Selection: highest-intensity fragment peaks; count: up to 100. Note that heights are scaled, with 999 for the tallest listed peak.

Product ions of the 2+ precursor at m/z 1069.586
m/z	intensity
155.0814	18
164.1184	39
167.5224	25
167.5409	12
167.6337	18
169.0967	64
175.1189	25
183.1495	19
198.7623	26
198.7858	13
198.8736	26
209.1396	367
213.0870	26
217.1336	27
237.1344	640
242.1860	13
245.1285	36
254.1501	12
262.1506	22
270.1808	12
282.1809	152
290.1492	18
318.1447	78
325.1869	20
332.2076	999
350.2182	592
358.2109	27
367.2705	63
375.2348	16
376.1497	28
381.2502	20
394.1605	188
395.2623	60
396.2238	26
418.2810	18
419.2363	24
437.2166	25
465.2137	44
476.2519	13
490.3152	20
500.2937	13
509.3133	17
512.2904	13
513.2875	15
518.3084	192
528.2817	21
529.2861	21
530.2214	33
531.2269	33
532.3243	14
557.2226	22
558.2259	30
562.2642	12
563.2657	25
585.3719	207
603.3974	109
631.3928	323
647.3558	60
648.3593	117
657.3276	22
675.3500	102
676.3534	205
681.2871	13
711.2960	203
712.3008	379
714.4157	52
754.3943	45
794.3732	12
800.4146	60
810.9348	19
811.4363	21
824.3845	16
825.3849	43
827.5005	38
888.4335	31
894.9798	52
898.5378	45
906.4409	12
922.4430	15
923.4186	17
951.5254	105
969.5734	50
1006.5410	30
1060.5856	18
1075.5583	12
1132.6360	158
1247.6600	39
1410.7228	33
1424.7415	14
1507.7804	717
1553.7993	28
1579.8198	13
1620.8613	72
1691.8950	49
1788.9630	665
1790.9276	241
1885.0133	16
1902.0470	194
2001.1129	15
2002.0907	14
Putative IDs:
#1 HVLPALPYDYAALEPIISR, 0.99
Modified residues: none | Calculated mass: 2137.1572 Da | Bonds covered: 17 of 18 | Source protein: Superoxide dismutase (PSYICH_LOCUS7452, A0A9P0CQ10) | Organism: Psylliodes chrysocephalus | Residues the ladder does not order: P15-I16
Matched peaks: {"169.0967": "internal PA", "175.1189": "y1", "209.1396": "a2", "237.1344": "b2", "262.1506": "y2", "282.1809": "internal LPA", "332.2076": "b3-H2O", "350.2182": "b3", "358.2109": "y3-NH3", "375.2348": "y3", "376.1497": "internal PYD", "381.2502": "internal VLPA", "395.2623": "internal LPAL", "490.3152": "a5", "500.2937": "b5-H2O", "518.3084": "b5", "585.3719": "y5", "603.3974": "a6", "631.3928": "b6", "657.3276": "internal PALPYD", "681.2871": "internal PYDYAA", "714.4157": "y6", "754.3943": "y13^2+", "810.9348": "y14^2+", "811.4363": "y14^2+ iso1", "827.5005": "y7", "894.9798": "y16^2+", "898.5378": "y8", "951.5254": "y17^2+", "969.5734": "y9", "1006.5410": "b9", "1060.5856": "p-H2O^2+", "1132.6360": "y10", "1247.6600": "y11", "1410.7228": "y12", "1507.7804": "y13", "1553.7993": "b14", "1620.8613": "y14", "1691.8950": "y15", "1788.9630": "y16", "1885.0133": "y17-NH3", "1902.0470": "y17", "2001.1129": "y18"}

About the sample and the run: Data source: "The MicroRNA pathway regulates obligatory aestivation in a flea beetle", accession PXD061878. Taxonomy: Psylliodes chrysocephalus. Sample conditions: material: whole body, adult females (pool of 4). Digestion protease: trypsin. The mass spectrometer used was Q Exactive, with HCD as the fragmentation method.